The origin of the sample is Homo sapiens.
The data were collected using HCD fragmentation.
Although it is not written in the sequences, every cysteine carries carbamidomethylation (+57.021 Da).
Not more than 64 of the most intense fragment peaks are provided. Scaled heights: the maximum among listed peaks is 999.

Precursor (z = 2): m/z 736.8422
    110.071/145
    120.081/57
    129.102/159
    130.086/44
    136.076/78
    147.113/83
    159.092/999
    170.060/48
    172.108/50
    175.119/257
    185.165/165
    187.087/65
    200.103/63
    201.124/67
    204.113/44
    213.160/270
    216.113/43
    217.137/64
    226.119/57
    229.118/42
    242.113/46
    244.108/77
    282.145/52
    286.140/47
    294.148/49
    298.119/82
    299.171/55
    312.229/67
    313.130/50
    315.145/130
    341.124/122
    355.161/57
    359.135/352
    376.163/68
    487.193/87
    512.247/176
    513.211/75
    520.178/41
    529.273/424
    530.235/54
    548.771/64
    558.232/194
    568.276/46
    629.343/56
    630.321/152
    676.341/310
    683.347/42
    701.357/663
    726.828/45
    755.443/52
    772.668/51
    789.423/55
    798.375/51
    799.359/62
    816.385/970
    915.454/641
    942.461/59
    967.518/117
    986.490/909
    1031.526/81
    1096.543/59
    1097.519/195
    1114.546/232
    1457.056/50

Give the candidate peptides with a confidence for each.
* DGWQAVDATPQER	very high, 99%

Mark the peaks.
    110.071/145 unknown
    120.081/57 unknown
    129.102/159 unknown
    130.086/44 unknown
    136.076/78 unknown
    147.113/83 unknown
    159.092/999 imm W
    170.060/48 unknown
    172.108/50 internal QA-CO
    175.119/257 y1
    185.165/165 unknown
    187.087/65 unknown
    200.103/63 internal QA
    201.124/67 unknown
    204.113/44 unknown
    213.160/270 unknown
    216.113/43 internal GW-CO
    217.137/64 unknown
    226.119/57 internal PQ
    229.118/42 unknown
    242.113/46 unknown
    244.108/77 internal GW
    282.145/52 unknown
    286.140/47 internal AVD
    294.148/49 unknown
    298.119/82 unknown
    299.171/55 internal QAV
    312.229/67 unknown
    313.130/50 unknown
    315.145/130 internal WQ
    341.124/122 b3-H2O
    355.161/57 internal PQE
    359.135/352 b3
    376.163/68 unknown
    487.193/87 b4
    512.247/176 y4-NH3
    513.211/75 unknown
    520.178/41 unknown
    529.273/424 y4
    530.235/54 a5
    548.771/64 y10-H2O++
    558.232/194 b5
    568.276/46 unknown
    629.343/56 unknown
    630.321/152 y5
    676.341/310 unknown
    683.347/42 y6-H2O
    701.357/663 y6
    726.828/45 unknown
    755.443/52 unknown
    772.668/51 unknown
    789.423/55 unknown
    798.375/51 y7-H2O
    799.359/62 y7-NH3
    816.385/970 y7
    915.454/641 y8
    942.461/59 unknown
    967.518/117 unknown
    986.490/909 y9
    1031.526/81 unknown
    1096.543/59 y10-H2O
    1097.519/195 y10-NH3
    1114.546/232 y10
    1457.056/50 unknown